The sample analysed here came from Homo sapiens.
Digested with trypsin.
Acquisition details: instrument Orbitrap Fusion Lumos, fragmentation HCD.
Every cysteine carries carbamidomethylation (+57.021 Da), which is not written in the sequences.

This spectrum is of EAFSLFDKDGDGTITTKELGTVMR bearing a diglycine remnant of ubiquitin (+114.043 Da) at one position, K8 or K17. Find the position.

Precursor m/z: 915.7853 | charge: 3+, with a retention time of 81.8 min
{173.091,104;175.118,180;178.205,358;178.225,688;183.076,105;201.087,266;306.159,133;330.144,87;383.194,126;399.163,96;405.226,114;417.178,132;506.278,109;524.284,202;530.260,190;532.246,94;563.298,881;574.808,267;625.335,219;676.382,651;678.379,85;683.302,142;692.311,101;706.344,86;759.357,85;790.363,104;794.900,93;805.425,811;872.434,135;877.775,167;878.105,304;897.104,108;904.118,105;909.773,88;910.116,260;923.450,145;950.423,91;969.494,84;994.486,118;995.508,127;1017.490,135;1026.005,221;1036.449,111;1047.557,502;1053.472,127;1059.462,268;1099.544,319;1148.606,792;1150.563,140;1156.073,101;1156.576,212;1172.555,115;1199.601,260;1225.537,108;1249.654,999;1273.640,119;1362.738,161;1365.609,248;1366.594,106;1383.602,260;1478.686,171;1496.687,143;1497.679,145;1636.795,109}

It is K17, and not K8, that fits y8 at 1047.557, y9 at 1148.606 and y10 at 1249.654. The position is K17, as in EAFSLFDKDGDGTITTK[GG]ELGTVMR.

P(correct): 0.99
Peaks accounted for:
173.091 → a2
175.118 → y1
183.076 → b2-H2O
201.087 → b2
306.159 → y2
330.144 → b3-H2O
405.226 → y3
417.178 → b4-H2O
506.278 → y4
524.284 → y8²⁺
530.260 → b5-H2O
563.298 → y5
574.808 → y9²⁺
625.335 → y10²⁺
676.382 → y6
683.302 → b13-H2O²⁺
692.311 → b13²⁺
790.363 → b15-H2O²⁺
805.425 → y7
909.773 → p-H2O³⁺
910.116 → p-NH3³⁺
1017.490 → y18-NH3²⁺
1026.005 → y18²⁺
1036.449 → b9-NH3
1047.557 → y8
1099.544 → y19²⁺
1148.606 → y9
1156.073 → y20²⁺
1156.576 → y20²⁺ M+1
1199.601 → y21²⁺
1225.537 → b11
1249.654 → y10
1362.738 → y11
1365.609 → b13-H2O
1383.602 → b13
1478.686 → b14-H2O
1496.687 → b14
1497.679 → b14 M+1